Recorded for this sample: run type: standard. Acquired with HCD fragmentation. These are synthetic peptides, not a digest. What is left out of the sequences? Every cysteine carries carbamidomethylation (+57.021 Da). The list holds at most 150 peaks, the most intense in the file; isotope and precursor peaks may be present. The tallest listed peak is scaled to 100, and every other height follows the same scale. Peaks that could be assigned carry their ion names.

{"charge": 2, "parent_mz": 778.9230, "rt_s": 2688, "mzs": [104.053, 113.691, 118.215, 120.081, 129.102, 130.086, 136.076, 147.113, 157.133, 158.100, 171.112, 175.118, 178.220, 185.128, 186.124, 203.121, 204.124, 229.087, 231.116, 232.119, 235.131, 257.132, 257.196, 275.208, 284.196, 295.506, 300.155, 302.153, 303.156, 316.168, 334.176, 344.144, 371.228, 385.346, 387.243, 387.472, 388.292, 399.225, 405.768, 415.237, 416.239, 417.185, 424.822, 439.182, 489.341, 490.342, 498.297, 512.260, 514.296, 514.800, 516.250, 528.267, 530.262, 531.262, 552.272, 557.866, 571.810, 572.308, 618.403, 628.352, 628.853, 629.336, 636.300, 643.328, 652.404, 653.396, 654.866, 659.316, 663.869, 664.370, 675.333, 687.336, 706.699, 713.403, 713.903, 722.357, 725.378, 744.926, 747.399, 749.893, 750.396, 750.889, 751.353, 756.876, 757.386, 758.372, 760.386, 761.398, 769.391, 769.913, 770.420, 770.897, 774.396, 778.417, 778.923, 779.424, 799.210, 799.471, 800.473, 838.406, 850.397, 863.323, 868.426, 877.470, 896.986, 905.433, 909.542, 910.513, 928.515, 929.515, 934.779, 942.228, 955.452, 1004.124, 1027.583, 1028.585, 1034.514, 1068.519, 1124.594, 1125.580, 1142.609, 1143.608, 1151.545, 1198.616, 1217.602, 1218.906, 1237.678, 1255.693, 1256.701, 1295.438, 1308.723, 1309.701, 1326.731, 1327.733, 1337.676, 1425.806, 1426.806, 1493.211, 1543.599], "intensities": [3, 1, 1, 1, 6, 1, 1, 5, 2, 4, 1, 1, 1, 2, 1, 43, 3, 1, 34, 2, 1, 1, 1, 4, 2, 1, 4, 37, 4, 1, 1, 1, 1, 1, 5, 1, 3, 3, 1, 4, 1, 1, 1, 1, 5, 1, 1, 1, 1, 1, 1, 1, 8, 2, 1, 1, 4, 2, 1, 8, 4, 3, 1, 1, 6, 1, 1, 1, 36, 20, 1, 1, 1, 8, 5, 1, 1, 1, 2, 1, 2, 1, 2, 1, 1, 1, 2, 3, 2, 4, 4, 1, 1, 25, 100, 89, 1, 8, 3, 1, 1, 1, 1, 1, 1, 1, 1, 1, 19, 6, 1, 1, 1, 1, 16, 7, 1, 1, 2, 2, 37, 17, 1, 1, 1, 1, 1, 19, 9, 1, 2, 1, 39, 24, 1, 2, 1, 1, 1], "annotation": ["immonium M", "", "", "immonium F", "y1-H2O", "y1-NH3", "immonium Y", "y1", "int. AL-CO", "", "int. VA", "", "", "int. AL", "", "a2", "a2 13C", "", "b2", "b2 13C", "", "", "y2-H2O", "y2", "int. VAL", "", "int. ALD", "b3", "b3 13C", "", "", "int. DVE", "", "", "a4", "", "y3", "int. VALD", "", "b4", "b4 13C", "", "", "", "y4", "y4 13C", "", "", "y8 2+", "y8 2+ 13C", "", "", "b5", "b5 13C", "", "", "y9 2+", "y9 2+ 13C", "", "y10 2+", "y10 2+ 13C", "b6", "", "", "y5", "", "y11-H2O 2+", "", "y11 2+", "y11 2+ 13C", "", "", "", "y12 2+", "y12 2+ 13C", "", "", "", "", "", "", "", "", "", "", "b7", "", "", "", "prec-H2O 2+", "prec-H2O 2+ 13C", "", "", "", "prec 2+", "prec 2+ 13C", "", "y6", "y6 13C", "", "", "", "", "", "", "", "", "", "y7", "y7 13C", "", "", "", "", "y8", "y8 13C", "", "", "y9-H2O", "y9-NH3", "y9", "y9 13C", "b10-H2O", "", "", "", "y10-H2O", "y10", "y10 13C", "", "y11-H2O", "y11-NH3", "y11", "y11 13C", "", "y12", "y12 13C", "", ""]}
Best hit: MVALDVEFYTLKK (prob. 0.99)
Mods: none
Elemental formula: C73H117N15O20S
Theoretical neutral mass: 1555.8320 Da
Error: -0.4 ppm
Cleavages seen: 12 of 12
Measured neutral mass: 1555.831 Da
Order not shown by the fragments: none